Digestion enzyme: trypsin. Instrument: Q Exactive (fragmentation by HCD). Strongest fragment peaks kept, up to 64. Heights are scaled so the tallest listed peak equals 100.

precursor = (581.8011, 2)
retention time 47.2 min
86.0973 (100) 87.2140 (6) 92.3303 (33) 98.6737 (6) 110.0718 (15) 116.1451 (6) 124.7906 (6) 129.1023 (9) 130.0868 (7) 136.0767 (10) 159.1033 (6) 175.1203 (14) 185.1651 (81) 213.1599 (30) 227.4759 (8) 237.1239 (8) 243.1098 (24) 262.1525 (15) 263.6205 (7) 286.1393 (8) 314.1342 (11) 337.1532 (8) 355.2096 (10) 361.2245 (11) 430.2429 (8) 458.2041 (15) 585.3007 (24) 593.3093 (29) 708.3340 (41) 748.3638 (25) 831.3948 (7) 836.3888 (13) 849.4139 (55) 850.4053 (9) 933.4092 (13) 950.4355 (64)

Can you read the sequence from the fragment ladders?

The precursor is at m/z 581.8011, its charge is 2+, and its neutral mass is 1161.588 Da.

y fragments, read from the C-terminus, starting with one water and one proton (19.018):
y1 175.1203: +156.1025 = R
y2 262.1525: +87.0322 = S
y3 361.2245: +99.0720 = V
y5 593.3093: +232.0848 = tentatively M + T, order unknown
y6 708.3340: +115.0247 = D
y7 836.3888: +128.0548 = Q
y8 950.4355: +114.0467 = N
MH+ - last y ion: 212.16 = tentatively L/I + V, order unknown

These steps get as far as {212.16}NQD{232.0848}VSR, leaving the gaps open.

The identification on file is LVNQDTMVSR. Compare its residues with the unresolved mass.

212.16: LV, 212.152 by calculation
232.0848: TM, 232.088 by calculation
Whole peptide: calculated 1161.581 Da, measured 1161.588.

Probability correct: 99%
Marked peaks:
86.0973 → immonium L/I
175.1203 → y(1)
185.1651 → a(2)
213.1599 → b(2)
243.1098 → internal-NQ
262.1525 → y(2)
361.2245 → y(3)
593.3093 → y(5)
708.3340 → y(6)
836.3888 → y(7)
933.4092 → y(8)-NH3
950.4355 → y(8)